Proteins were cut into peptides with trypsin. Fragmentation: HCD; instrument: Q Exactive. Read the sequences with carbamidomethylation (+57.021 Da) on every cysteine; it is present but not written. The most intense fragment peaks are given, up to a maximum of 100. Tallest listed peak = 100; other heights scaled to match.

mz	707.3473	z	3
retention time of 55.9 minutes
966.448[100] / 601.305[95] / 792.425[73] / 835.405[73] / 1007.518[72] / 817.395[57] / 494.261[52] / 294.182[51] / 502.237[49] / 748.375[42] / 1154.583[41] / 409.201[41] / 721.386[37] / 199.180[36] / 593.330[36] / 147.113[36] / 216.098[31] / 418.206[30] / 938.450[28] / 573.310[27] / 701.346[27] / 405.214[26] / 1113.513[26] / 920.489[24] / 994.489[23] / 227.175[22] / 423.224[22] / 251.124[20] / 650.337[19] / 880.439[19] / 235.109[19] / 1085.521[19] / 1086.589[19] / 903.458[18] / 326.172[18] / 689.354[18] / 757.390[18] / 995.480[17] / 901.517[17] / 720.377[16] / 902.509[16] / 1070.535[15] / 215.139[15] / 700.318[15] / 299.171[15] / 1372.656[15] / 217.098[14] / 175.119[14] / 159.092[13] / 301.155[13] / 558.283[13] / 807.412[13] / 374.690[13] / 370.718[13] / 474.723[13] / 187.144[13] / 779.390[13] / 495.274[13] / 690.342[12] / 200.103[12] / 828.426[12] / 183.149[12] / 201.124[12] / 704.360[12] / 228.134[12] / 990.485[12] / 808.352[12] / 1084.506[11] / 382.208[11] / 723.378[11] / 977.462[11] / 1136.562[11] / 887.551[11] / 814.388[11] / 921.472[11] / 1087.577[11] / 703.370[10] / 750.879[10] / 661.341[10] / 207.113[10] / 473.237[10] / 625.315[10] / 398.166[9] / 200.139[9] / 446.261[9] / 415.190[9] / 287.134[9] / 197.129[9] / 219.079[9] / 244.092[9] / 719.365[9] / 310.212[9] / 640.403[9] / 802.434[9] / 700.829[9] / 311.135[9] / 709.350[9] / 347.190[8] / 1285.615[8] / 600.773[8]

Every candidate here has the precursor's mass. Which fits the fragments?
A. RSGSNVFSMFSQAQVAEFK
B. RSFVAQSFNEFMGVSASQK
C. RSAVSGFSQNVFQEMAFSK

RSGSNVFSMFSQAQVAEFK, listed as A. Matching b and y ions: 23 for A, 2 for B and 1 for C.

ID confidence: 0.99
Annotated peaks:
ion	m/z
b9	966.448
b6	601.305
y7	792.425
b8	835.405
y9	1007.518
b8-H2O	817.395
y4	494.261
y2	294.182
b5	502.237
b7	748.375
y10	1154.583
b8-H2O++	409.201
y6	721.386
y5	593.330
y1	147.113
internal SQ	216.098
b8++	418.206
a9	938.450
a6	573.310
precursor-H2O+++	701.346
y3-H2O	405.214
b10	1113.513
y8	920.489
y3	423.224
internal FS	235.109
a10	1085.521
y8-NH3	903.458
a7	720.377
b13++	700.318
internal AQV	299.171
y12	1372.656
internal FS-H2O	217.098
b6++	301.155
a8	807.412
b7++	374.690
b9-H2O++	474.723
internal QA	200.103
y6-NH3	704.360
internal QV	228.134
y9-NH3	990.485
y10-H2O	1136.562
y6-H2O	703.370
internal FS-CO	207.113
internal QV-CO	200.139
internal SQAQ	415.190
internal SQA	287.134
internal SM	219.079
y11	1285.615
b11++	600.773
Probably mixed in: LSKDNPLENLNTAFDVAEK, charge 3, m/z 706.70; its peaks: b2 201.124, y3 347.190, y4 446.261, y7 779.390, y8 880.439, y9 994.489